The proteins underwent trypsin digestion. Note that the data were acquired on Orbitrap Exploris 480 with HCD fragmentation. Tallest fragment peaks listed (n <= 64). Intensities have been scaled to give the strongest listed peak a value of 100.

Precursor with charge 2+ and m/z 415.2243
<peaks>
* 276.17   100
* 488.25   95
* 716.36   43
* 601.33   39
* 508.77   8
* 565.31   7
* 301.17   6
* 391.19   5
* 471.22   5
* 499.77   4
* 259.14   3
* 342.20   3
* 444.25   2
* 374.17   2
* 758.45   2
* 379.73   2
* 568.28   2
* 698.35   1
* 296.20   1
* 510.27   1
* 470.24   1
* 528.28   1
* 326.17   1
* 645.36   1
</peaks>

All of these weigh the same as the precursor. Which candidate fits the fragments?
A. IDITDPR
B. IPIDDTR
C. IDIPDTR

Option C, IDIPDTR. b and y ion matches: 5 for A, 3 for B and 7 for C.

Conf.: confident, 99%
Peak identities: 259.14 y2-NH3; 276.17 y2; 301.17 y5^2; 326.17 internal DIP; 342.20 b3; 374.17 y3-NH3; 391.19 y3; 470.24 y4-H2O; 471.22 y4-NH3; 488.25 y4; 601.33 y5; 698.35 y6-H2O; 716.36 y6